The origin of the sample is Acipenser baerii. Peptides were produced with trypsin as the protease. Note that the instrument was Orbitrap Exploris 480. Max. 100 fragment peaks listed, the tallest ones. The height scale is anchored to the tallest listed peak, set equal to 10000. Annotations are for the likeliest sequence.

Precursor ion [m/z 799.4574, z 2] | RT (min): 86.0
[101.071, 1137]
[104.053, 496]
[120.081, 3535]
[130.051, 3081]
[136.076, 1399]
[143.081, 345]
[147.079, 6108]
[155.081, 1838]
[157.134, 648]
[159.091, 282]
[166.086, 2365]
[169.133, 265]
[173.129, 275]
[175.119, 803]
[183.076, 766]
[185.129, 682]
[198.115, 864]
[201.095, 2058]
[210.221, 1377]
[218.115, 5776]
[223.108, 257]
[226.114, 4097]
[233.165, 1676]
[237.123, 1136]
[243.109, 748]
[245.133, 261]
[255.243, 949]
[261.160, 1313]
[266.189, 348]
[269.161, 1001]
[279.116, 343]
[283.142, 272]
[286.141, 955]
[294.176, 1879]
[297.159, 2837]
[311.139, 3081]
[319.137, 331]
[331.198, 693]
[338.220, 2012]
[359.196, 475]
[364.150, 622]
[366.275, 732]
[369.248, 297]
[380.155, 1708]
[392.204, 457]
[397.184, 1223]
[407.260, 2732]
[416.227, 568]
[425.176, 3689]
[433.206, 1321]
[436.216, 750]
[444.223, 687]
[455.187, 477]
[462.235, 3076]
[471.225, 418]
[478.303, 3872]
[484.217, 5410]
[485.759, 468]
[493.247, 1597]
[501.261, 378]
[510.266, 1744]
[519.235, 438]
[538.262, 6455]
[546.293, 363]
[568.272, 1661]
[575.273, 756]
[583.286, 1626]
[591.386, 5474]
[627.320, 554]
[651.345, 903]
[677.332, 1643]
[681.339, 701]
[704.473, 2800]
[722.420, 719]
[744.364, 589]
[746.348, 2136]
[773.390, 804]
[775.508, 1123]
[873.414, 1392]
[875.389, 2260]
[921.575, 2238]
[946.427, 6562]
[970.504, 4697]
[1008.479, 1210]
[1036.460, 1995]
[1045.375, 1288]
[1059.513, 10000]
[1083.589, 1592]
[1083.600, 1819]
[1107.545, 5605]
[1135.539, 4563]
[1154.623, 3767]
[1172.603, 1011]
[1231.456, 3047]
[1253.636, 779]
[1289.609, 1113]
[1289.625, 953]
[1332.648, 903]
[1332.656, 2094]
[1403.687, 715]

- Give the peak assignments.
  147.079 is y1 +Q | 218.115 is y2 +A | 331.198 is y3 +I | 921.575 is y9 | 261.160 is b2 +FL | 433.206 is b4 +GD | 546.293 is b5 +L | 677.332 is b6 +M | 970.504 is b9 +PPV | 1083.589 is b10 +L | 1154.623 is b11 +A | 130.051 is y1-NH3 | 233.165 is a2 | 286.141 is internal-LGD | 369.248 is internal-AIIA | 478.303 is internal-PPVLA | 591.386 is internal-PPVLAI | 101.071 is imm Q | 104.053 is imm M | 120.081 is imm F

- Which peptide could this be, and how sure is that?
  FLGDLMPPVLAIIAQ
Certainty: 0.99

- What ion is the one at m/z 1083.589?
  The ion observed at m/z 1083.589 is b10. It represents the first 10 residues (FLGDLMPPVL), charge 1+.

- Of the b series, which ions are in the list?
  b2, b4, b5, b6, b9, b10 and b11.

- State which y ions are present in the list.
  y1, y2, y3 and y9.

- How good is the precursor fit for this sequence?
  The calculated m/z comes out at 799.4547, for an error of +3.3 ppm.